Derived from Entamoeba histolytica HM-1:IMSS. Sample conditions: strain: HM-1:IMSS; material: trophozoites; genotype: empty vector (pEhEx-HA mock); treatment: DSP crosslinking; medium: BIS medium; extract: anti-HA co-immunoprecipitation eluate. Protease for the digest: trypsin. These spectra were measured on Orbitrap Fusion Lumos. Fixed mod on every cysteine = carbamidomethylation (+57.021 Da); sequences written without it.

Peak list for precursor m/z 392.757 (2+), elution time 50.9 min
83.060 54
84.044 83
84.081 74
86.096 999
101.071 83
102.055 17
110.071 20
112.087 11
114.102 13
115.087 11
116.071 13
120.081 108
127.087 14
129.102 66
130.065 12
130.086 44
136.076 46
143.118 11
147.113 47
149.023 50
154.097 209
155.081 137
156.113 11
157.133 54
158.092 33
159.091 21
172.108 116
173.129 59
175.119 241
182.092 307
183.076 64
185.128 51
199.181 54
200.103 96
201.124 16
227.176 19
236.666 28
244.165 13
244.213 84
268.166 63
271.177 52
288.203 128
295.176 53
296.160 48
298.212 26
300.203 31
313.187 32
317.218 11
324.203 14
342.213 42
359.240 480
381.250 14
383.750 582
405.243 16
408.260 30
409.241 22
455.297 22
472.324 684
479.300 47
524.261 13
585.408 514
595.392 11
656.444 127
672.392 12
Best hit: QAILALR
Reliability: 99%
Also possible: nothing close
Mods: none
Monoisotopic mass: 783.4967 Da
Protein's organism: Entamoeba histolytica
Order not fixed by the main ion series: none
Ion assignments: 86.096 = immonium L/I, 472.324 = y4, 383.750 = precursor-H2O^2, 585.408 = y5, 359.240 = y3, 182.092 = b2-H2O, 175.119 = y1, 288.203 = y2, 656.444 = y6, 172.108 = a2, 200.103 = b2, 84.044 = immonium Q-NH3, 101.071 = a1, 183.076 = b2-NH3, 157.133 = AI-CO internal, 199.181 = IL-CO internal, 295.176 = b3-H2O, 271.177 = y2-NH3, 185.128 = AI internal, 296.160 = b3-NH3, 479.300 = b5-H2O, 342.213 = y3-NH3, 158.092 = y1-NH3, 313.187 = b3, 408.260 = b4-H2O, 236.666 = y4^2, 298.212 = AIL internal, 409.241 = b4-NH3, 455.297 = y4-NH3, 227.176 = IL internal, 112.087 = immonium R-NH3